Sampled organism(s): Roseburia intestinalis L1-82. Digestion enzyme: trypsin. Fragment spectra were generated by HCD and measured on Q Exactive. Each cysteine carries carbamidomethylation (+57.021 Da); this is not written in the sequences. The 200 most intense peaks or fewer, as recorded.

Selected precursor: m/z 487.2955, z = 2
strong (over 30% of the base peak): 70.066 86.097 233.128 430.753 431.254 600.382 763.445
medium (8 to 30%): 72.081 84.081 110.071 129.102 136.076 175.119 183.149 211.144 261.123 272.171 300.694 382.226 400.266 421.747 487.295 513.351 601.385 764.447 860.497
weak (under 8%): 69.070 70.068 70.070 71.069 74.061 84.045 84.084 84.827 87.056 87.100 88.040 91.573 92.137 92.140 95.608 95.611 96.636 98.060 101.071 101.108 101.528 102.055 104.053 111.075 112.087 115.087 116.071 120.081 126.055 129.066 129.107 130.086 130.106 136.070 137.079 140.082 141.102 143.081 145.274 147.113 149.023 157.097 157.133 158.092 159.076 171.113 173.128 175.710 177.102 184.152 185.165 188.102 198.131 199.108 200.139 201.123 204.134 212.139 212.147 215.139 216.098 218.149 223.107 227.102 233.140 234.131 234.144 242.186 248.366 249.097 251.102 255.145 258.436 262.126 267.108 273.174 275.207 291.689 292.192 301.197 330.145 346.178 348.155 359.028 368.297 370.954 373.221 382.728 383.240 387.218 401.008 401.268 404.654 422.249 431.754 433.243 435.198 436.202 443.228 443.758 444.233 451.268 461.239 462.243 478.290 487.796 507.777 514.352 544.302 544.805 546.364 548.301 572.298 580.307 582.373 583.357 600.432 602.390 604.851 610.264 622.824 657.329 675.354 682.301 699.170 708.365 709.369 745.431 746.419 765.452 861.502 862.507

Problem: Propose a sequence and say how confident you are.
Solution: IPYSIKPR
Assignment confidence: 0.99

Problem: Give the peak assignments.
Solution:
175.119 y1+
272.171 y2+
400.266 y3+
513.351 y4+
600.382 y5+
300.694 y5++
763.445 y6+
382.226 y6++
860.497 y7+
430.753 y7++
211.144 b2+
461.239 b4+
158.092 y1-NH3+
255.145 y2-NH3+
383.240 y3-NH3+
582.373 y5-H2O+
583.357 y5-NH3+
291.689 y5-H2O++
745.431 y6-H2O+
746.419 y6-NH3+
373.221 y6-H2O++
421.747 y7-H2O++
443.228 b4-H2O+
183.149 a2+
433.243 a4+
478.290 precursor-H2O++
487.295 precursor++
173.128 int(SI-CO)
201.123 int(SI)
223.107 int(YS-CO)
233.128 int(PY-CO)
242.186 int(IK)
251.102 int(YS)
261.123 int(PY)
330.145 int(PYS-H2O)
348.155 int(PYS)
70.066 imm. P
84.081 imm. K-NH3
86.097 imm. L/I
101.108 imm. K
112.087 imm. R-NH3
136.076 imm. Y
71.069 imm. P isotope
87.100 imm. L/I isotope
137.079 imm. Y isotope
184.152 a2+ isotope
212.147 b2+ isotope
234.131 int(PY-CO) isotope
262.126 int(PY) isotope
273.174 y2+ isotope
292.192 y5-H2O++ isotope
301.197 y5++ isotope
382.728 y6++ isotope
401.268 y3+ isotope
422.249 y7-H2O++ isotope
431.254 y7++ isotope
431.754 y7++ 2nd isotope
444.233 b4-H2O+ isotope
462.243 b4+ isotope
487.796 precursor++ isotope
514.352 y4+ isotope
601.385 y5+ isotope
602.390 y5+ 2nd isotope
764.447 y6+ isotope
765.452 y6+ 2nd isotope
861.502 y7+ isotope
862.507 y7+ 2nd isotope

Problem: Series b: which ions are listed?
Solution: b2 and b4.

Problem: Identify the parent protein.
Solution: UDP-glucose 4-epimerase (galE, C7GG02), residues 299 to 306 (other genes whose proteins hold it: 1).

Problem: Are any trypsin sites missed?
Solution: None.